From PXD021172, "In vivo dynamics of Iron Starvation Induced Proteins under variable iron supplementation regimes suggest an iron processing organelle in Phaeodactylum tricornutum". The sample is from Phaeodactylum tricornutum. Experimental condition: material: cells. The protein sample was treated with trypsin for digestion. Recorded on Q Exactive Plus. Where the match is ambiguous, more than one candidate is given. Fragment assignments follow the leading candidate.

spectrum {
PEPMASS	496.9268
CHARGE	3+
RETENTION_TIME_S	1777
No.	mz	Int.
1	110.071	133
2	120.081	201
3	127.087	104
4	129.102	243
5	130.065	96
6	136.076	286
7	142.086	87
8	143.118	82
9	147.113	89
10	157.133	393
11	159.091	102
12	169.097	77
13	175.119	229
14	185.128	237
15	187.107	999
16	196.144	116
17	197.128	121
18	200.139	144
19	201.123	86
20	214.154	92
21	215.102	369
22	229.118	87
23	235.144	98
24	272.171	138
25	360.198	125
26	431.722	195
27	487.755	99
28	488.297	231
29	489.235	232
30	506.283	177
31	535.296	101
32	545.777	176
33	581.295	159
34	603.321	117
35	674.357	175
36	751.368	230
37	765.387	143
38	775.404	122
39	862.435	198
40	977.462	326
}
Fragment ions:
y1 +R 175.119
y4 +GGA 360.198
y5 +K 488.297
y6 +D 603.321
y7 +A 674.357
y8 +T 775.404
y9 +S 862.435
y9^2 431.722
y10 +D 977.462
y10^2 489.235
y11^2 +I 545.777
y12^2 +A 581.295
b2 +DV 215.102
a2 187.107
LA-CO internal 157.133
LA internal 185.128
ID-CO internal 201.123
ID internal 229.118
Possible identities:
- DVLAIDSTADKGGAR (confident)
PTMs: none
Chemical formula: C61H105N19O24
Calculated mass: 1487.7580 Da
Intensity explained: 60%
From protein: RNA helicase (PHATRDRAFT_27821, B7G0R3)
Species: Phaeodactylum tricornutum
Observed mass: 1487.759 Da
Order taken from the database: D1-V2, G12-A14